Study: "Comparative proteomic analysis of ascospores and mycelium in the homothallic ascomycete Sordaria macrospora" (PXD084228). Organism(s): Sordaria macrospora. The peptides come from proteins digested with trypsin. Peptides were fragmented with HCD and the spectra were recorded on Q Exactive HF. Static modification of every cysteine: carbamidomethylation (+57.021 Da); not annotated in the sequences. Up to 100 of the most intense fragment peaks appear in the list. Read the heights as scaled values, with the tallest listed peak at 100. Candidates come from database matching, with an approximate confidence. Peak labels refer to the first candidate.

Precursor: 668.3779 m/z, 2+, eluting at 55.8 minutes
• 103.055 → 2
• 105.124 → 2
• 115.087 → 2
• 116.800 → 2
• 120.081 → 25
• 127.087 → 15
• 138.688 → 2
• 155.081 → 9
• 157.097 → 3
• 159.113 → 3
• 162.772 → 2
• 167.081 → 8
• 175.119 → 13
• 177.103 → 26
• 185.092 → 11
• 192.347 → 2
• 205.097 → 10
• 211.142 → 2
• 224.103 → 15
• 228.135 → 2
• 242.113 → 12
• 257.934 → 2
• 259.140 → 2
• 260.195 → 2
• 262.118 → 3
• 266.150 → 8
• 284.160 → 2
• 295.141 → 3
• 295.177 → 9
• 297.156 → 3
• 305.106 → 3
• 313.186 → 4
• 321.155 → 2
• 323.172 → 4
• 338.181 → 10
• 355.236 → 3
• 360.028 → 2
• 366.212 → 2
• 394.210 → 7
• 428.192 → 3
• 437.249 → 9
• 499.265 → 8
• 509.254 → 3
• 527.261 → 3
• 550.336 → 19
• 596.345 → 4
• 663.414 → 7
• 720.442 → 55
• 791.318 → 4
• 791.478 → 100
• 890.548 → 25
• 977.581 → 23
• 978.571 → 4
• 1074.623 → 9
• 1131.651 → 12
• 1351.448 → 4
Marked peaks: 175.119 is y1+ +R, 338.181 is y2+ +Y, 437.249 is y3+ +V, 550.336 is y4+ +I, 663.414 is y5+ +I, 720.442 is y6+ +G, 791.478 is y7+ +A, 890.548 is y8+ +V, 977.581 is y9+ +S, 1074.623 is y10+ +P, 1131.651 is y11+ +G, 205.097 is b2+ +GF, 262.118 is b3+ +G, 321.155 is y2-NH3+, 428.192 is b5-H2O+, 527.261 is b6-H2O+, 177.103 is a2+, 127.087 is GP-CO internal, 155.081 is GP internal, 157.097 is PS-CO internal, 167.081 is PS-H2O internal, 185.092 is PS internal, 224.103 is GPS-H2O internal, 228.135 is VAG internal, 242.113 is GPS internal, 266.150 is PSV-H2O internal, 284.160 is PSV internal, 355.236 is AGII internal, 120.081 is imm. F
Peptide matches:
- GFGPSVAGIIVYR (0.99)
Modified residues: none
Molecular formula: C63H98N16O16
Monoisotopic mass: 1334.7347 Da
Precursor error: +4.9 ppm
Explained intensity: 84%
Bonds covered: 11 of 12
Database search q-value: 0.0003
From protein: ADP/ATP translocase (SMACR_08176, A0A8S8ZKH8)